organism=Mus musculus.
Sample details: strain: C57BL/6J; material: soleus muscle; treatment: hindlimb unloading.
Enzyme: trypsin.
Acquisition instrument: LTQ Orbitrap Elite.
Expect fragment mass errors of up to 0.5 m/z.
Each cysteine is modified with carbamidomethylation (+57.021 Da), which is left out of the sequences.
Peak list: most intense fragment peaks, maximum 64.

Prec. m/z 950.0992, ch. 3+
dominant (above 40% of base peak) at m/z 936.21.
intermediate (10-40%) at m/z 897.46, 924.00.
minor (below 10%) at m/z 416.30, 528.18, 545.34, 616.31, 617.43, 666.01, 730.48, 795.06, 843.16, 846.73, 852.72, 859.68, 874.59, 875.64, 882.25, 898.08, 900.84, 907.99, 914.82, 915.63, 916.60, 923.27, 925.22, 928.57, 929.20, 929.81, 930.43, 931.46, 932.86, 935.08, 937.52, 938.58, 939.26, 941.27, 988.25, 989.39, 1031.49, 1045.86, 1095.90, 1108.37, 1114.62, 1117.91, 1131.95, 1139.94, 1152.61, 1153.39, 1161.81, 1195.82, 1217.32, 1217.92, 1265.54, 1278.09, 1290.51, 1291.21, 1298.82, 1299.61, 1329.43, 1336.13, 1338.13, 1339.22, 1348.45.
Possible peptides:
#1 HDCDLLREQYEEEQESK(carb)AELQR (low, 40%)
Neutral mass: 2847.276 Da
Annotated peaks: 616.31 -> y5, 874.59 -> y7, 795.06 -> b12(2+), 859.68 -> b13(2+), 988.25 -> b15(2+), 617.43 -> y5 isotope, 875.64 -> y7 isotope